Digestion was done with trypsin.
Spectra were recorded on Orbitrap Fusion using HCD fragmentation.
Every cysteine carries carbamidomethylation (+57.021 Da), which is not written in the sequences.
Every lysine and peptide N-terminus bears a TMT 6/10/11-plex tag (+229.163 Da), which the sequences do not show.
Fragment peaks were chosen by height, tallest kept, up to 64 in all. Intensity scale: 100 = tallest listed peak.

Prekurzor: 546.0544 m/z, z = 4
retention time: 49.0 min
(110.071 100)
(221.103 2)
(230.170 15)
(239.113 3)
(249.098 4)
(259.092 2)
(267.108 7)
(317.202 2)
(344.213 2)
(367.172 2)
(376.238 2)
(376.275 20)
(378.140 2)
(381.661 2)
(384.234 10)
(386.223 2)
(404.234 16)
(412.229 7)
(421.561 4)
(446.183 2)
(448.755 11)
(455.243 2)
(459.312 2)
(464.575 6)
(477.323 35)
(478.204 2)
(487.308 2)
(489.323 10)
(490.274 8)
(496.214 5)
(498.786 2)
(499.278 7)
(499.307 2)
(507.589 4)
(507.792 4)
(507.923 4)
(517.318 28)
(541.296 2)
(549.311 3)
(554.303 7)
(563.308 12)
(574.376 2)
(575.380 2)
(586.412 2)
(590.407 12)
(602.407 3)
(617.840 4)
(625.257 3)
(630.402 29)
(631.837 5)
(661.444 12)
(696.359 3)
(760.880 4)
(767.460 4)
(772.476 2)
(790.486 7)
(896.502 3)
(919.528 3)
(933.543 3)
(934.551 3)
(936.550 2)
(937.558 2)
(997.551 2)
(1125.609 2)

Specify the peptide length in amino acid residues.
The peptide has 15 residues.

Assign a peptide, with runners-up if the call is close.
SSIIHETQHEEALTK
Conf.: 99%

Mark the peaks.
H immonium: 110.071
y2: 477.323
b4: 630.402
b3: 517.318
y1: 376.275
b2: 404.234
whole tag: 230.170
y3: 590.407
b8++: 563.308
y4: 661.444
b6++: 448.755
a3: 489.323
b5++: 384.234
b7-H2O++: 490.274
y5: 790.486
b8-H2O++: 554.303
b7++: 499.278
HE internal: 267.108
b10+++: 464.575
b9++: 631.837
HETQ internal: 496.214
b11+++ iso1: 507.923
HE-H2O internal: 249.098
b11++: 760.880
b9+++: 421.561
b5: 767.460
b11+++: 507.589
a4: 602.407
y6: 919.528
b6: 896.502
b10++: 696.359
HE-CO internal: 239.113
b3-H2O: 499.307
b8: 1125.609
b1: 317.202
a2: 376.238
EE internal: 259.092
y5-H2O: 772.476
TQH internal: 367.172
b2-H2O: 386.223
b7: 997.551
y2-H2O: 459.312

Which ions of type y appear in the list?
y1, y2, y3, y4, y5 and y6.

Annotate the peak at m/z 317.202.
Assignment for m/z 317.202: b1, i.e. the first residue (S), charge 1+.

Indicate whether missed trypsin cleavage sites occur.
None.

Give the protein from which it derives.
Titin (sls, Q9I7U4), residues 1920 to 1934.